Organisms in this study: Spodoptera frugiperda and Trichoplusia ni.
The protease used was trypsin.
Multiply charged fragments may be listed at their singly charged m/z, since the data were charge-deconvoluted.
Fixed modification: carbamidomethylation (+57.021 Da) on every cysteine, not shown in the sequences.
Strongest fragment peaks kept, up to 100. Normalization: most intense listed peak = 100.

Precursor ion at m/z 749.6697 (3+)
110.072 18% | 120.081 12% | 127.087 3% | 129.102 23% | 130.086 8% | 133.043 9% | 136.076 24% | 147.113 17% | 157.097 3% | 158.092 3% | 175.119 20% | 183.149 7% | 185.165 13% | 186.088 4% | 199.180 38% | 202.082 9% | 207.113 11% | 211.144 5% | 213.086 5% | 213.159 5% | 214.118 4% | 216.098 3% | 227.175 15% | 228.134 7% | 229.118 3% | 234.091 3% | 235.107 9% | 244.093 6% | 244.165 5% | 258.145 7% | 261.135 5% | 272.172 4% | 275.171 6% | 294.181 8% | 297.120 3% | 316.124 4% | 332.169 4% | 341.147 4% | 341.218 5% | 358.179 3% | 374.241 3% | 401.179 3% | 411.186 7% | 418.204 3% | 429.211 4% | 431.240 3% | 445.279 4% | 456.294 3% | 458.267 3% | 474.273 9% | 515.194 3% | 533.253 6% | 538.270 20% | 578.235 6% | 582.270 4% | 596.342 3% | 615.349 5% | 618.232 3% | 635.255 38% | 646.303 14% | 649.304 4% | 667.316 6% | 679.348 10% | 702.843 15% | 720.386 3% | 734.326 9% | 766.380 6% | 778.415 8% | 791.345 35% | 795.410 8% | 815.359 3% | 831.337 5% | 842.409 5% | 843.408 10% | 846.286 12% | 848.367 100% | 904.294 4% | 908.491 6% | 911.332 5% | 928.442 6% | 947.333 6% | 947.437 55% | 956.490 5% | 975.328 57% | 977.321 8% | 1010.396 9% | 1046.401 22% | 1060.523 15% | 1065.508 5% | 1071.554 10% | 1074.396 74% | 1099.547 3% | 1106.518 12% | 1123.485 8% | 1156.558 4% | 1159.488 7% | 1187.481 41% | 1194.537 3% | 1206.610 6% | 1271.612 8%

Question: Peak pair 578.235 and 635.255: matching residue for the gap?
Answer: Gap: 57.020 | Match: glycine (G) | Residue mass: 57.021

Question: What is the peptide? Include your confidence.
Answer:
  AM[Oxidation]AHCGSDEVLIVGGVGCNER (high)

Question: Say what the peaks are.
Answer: 110.072 (H immonium); 129.102 (int. VG-CO); 133.043 (C(cam) immonium); 157.097 (int. VG); 158.092 (y1-NH3); 175.119 (y1); 185.165 (int. VL-CO); 199.180 (int. LI-CO); 213.159 (int. VL); 214.118 (int. VGG); 216.098 (int. NE-CO); 227.175 (int. LI); 229.118 (int. EV); 244.093 (int. NE); 401.179 (y3-NH3); 418.204 (y3); 578.235 (y4); 618.232 (y5-NH3); 635.255 (y5); 734.326 (y6); 791.345 (y7); 831.337 (y8-NH3); 846.286 (b8); 848.367 (y8); 911.332 (b9-CH4SO); 947.333 (a9); 947.437 (y9); 975.328 (b9); 1010.396 (b10-CH4SO); 1046.401 (a10); 1060.523 (y10); 1074.396 (b10); 1123.485 (b11-CH4SO); 1159.488 (a11); 1187.481 (b11)

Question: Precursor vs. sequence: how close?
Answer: We calculate m/z 749.6699, so the error is -0.2 ppm.

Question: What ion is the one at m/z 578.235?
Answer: m/z 578.235 is assigned as y4, that is, the last 4 residues (CNER), charge 1+.